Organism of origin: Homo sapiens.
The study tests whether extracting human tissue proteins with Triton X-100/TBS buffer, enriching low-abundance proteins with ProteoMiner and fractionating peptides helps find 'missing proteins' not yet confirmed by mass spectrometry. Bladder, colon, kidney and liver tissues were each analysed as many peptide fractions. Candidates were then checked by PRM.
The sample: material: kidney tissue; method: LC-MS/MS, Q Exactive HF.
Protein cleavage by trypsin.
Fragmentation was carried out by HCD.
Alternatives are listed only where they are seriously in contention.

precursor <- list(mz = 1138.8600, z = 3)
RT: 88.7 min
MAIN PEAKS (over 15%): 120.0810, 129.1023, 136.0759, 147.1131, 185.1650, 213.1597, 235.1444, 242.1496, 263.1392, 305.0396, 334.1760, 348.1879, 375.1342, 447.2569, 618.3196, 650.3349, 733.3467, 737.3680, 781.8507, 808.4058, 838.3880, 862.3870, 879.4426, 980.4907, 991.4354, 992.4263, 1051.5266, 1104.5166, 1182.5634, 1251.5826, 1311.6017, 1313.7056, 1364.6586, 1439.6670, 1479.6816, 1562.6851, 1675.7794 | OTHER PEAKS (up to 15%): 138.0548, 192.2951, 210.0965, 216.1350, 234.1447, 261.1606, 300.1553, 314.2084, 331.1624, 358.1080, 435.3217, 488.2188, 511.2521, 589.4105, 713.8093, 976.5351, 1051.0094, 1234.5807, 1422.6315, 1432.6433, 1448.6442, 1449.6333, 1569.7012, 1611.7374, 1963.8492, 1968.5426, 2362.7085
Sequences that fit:
* IVTNYFSAHDNDANLQMDIFLEEDGNVNSK selected as M+1 (highly likely)
Modifications: none | Theoretical neutral mass: 3412.5518 Da | Bonds covered: 17 of 29 | Protein: Coagulation factor XIII A chain (F13A1, P00488) | Residues: 335-364 | Organism: Homo sapiens
Marked peaks:
y11	1251.5826
y9	991.4354
y8	862.3870
y10	1104.5166
y6	618.3196
y3	348.1879
b15^2	838.3880
a2	185.1650
b2	213.1597
b14	1562.6851
y7	733.3467
y13	1479.6816
y12	1364.6586
y4	447.2569
LQ internal	242.1496
b14^2	781.8507
y1-18	129.1023
y1	147.1131
Imm-Y	136.0759
Imm-F	120.0810
b15	1675.7794
QMD internal	375.1342
y2	234.1447
LQMD internal	488.2188
IF internal	261.1606
b3	314.2084
b13	1448.6442
y3-17	331.1624
y2-18	216.1350